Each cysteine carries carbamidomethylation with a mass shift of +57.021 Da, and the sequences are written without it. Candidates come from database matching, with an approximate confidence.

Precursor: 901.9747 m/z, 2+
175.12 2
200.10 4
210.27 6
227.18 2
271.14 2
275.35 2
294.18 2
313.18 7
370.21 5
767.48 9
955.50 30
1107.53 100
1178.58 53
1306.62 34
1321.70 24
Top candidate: AQLLAQAPQTENTYVR (fairly high, 90%)
Modified residues: none; Theoretical neutral mass: 1801.9323 Da; Precursor error: +1.4 ppm; Intensity explained: 72%; Backbone bonds with an ion: 6 of 15; Protein match: Glutamyl-tRNA(Gln) amidotransferase subunit C, chloroplastic/mitochondrial (GATC, A0A2K3DGR2); Residues: 108-123; Species: Chlamydomonas reinhardtii; Observed mass: 1801.935 Da; Order not fixed by the main ion series: A1-Q2, L4-A5, P8-V15
Peak identities: 1107.53: y9; 1178.58: y10; 1306.62: y11; 313.18: b3; 200.10: b2; 175.12: y1; 271.14: int AQA

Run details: The sample derives from Chlamydomonas reinhardtii. Digested with trypsin. The instrument was Q Exactive HF.